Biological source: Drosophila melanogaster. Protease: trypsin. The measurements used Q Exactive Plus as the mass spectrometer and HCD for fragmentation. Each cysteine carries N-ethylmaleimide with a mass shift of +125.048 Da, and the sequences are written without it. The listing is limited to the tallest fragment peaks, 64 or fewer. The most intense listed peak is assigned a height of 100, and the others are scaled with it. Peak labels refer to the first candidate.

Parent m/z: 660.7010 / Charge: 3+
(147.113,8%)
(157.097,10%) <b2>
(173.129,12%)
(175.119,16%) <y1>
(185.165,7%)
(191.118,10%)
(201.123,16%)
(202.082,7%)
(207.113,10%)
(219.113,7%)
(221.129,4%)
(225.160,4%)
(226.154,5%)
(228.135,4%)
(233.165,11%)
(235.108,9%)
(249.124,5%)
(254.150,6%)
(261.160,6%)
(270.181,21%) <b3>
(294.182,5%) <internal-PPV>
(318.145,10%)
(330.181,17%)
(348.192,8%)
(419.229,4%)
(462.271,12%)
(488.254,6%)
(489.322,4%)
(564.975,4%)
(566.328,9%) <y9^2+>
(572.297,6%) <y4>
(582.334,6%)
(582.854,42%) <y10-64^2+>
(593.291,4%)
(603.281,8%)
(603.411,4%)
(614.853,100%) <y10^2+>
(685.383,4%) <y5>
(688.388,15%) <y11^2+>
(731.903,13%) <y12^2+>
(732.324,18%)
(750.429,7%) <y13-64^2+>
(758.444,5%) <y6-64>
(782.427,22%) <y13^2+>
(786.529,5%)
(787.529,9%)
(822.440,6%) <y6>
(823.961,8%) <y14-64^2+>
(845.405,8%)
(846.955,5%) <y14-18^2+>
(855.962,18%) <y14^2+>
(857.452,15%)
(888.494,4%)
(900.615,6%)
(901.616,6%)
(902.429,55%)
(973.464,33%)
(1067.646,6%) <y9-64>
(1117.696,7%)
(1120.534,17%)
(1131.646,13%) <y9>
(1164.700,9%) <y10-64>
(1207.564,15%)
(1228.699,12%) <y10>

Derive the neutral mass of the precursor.
1979.081 Da, calculated as (m/z − 1.00728) × 3.

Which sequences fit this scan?
GVIFTSFPPVLHLHLM(ox)R
Match confidence: near certain
Lower-ranked matches: n/a

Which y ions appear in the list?
y1, y4, y5, y6, y9, y10, y11, y12, y13 and y14.

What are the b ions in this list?
b2 and b3.